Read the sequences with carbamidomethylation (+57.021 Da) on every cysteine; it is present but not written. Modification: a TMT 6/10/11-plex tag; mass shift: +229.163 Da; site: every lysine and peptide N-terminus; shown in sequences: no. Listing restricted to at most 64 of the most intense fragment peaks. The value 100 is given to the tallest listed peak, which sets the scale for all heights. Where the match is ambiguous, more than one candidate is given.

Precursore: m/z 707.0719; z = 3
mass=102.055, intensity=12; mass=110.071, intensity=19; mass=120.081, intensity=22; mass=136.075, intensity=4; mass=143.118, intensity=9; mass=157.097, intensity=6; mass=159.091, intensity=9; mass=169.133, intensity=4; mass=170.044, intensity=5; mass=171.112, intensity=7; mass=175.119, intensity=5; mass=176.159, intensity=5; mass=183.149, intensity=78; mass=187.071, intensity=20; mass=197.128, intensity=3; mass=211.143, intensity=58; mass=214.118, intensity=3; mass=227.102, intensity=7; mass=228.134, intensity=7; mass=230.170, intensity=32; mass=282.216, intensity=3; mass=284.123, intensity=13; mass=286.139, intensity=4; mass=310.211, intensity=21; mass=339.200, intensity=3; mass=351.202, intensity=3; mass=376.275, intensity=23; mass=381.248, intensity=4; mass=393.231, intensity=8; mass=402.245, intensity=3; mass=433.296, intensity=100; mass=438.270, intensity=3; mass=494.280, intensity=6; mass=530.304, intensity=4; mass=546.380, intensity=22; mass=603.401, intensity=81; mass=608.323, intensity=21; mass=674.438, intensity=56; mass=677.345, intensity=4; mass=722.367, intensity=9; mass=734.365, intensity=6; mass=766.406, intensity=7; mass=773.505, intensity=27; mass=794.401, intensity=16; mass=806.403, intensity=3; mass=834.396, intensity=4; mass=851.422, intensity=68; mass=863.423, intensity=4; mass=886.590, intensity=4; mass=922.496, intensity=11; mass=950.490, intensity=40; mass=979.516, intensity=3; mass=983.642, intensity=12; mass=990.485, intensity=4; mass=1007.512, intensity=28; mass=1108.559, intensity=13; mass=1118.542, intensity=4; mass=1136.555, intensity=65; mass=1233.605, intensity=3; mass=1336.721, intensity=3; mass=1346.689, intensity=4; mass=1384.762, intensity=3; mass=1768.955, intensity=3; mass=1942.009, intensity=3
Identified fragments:
376.275	y1
433.296	y2
546.380	y3
603.401	y4
674.438	y5
773.505	y6
886.590	y7
983.642	y8
393.231	b1
494.280	b2
608.323	b3
794.401	b4
851.422	b5
950.490	b6
1007.512	b7
1136.555	b8
1233.605	b9
1346.689	b10
834.396	b5-NH3
990.485	b7-NH3
1118.542	b8-H2O
766.406	a4
922.496	a6
979.516	a7
1108.559	a8
143.118	internal VA-CO
157.097	internal GV
171.112	internal VA
183.149	internal PI-CO
187.071	internal GE
211.143	internal PI
214.118	internal GVG
227.102	internal EP
228.134	internal VAG
284.123	internal GEP
286.139	internal VGE
310.211	internal PIV
381.248	internal PIVA
438.270	internal PIVAG
102.055	imm(E)
136.075	imm(Y)
159.091	imm(W)
230.170	whole tag
Peptide call: YTNWGVGEPIVAGIGK, secure, 99%
Modified residues: only the fixed ones
Chemical formula: C93[13C]8H157N21[15N]2O26
Mass error: +2.8 ppm
Explained intensity: 89%
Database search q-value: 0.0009
Organism: Nematostella vectensis
Order not fixed by the main ion series: none

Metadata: Species of origin: Nematostella vectensis. The enzyme used for digestion was trypsin. Run on Q Exactive.